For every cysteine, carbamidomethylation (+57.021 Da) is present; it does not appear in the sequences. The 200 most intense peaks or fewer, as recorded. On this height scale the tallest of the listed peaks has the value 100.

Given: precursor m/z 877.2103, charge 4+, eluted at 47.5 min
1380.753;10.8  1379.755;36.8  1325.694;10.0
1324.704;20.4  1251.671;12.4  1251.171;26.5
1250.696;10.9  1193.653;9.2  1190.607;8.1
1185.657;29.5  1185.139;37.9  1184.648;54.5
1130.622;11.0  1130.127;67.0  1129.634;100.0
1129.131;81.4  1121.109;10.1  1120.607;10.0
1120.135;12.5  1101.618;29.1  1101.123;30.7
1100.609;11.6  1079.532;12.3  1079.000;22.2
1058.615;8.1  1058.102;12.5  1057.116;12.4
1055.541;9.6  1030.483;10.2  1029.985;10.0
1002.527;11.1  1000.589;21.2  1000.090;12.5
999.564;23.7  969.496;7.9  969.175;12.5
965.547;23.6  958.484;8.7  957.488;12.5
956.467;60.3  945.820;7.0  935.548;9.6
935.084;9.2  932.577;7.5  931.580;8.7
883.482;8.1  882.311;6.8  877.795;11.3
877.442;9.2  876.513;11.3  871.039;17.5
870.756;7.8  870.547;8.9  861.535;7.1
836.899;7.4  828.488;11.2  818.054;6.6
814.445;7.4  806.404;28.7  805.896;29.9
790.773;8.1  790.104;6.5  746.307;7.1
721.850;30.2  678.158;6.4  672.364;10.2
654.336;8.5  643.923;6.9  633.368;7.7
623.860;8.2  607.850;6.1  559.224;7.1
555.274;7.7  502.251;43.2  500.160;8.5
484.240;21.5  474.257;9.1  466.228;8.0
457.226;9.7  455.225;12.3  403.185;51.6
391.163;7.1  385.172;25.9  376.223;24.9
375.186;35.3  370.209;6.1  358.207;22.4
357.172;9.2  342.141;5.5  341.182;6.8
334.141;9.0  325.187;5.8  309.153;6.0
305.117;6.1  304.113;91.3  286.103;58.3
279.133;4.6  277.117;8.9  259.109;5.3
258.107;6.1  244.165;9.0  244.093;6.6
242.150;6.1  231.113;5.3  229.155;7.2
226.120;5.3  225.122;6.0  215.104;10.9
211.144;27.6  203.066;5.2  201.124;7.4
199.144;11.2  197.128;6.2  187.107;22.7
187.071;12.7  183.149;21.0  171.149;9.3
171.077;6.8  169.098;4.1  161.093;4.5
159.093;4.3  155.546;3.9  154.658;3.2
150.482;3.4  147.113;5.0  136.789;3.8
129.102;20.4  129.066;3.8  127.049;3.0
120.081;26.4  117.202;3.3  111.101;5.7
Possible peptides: {"TSDVVVAGEFDQGSDEENIQVLKIAKVFKNPK picked at isotope +1": "fair, 70%", "TSDVVVAGEFDQ(+0.98)GSDEENIQVLKIAKVFKNPK": "speculative, 15%", "something unlisted": "speculative, 15%"}
Annotation under the best match:
ion	m/z
y1	147.113
y2	244.165
y3	358.207
y5	633.368
y8	931.580
y15(2+)	870.547
y16(2+)	935.084
y18(2+)	1057.116
y19(2+)	1100.609
y20(2+)	1129.131
y22(2+)	1250.696
b3	304.113
b4	403.185
b5	502.251
b7	672.364
y1-H2O	129.102
y3-NH3	341.182
y20-H2O(2+)	1120.135
y20-NH3(2+)	1120.607
y21-NH3(2+)	1184.648
b2-H2O	171.077
b3-H2O	286.103
b4-H2O	385.172
b5-H2O	484.240
b7-H2O	654.336
a2	161.093
a4	375.186
a5	474.257
AGE internal	258.107
GEF internal	334.141
FDQ internal	391.163
F immonium	120.081
b3 M+1	305.117
y8 M+1	932.577
y20-NH3(2+) M+1	1121.109
y20(2+) M+1	1129.634
y20(2+) M+2	1130.127
y20(2+) M+3	1130.622

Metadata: Sample from Homo sapiens. Enzymatic digestion was performed using trypsin. Which fragmentation method? HCD.